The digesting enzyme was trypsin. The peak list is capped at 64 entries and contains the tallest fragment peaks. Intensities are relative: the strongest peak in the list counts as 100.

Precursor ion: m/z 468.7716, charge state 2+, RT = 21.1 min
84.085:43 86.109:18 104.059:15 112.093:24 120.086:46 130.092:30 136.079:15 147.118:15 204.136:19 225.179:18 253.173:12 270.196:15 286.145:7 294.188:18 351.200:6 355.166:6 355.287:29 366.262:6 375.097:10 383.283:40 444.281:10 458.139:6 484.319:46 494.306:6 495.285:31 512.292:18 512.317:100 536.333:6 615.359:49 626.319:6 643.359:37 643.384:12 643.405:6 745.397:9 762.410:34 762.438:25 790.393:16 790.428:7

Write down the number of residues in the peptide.
7 residues in total.

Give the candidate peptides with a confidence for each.
RLLEMFK (prob. 99%)

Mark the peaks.
- 512.317: b4
- 383.283: b3
- 643.359: b5
- 762.410: y6-H2O
- 495.285: b4-NH3
- 130.092: y1-NH3
- 355.287: a3
- 762.438: a6
- 294.188: y2
- 147.118: y1
- 270.196: b2
- 253.173: b2-NH3
- 790.428: b6
- 366.262: b3-NH3
- 494.306: b4-H2O
- 626.319: b5-NH3

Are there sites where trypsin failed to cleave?
1, after R1.

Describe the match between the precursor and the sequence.
Referenced to the computed m/z of 468.7704, the error is +2.5 ppm.

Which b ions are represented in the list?
b2, b3, b4, b5 and b6.

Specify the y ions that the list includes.
y1 and y2.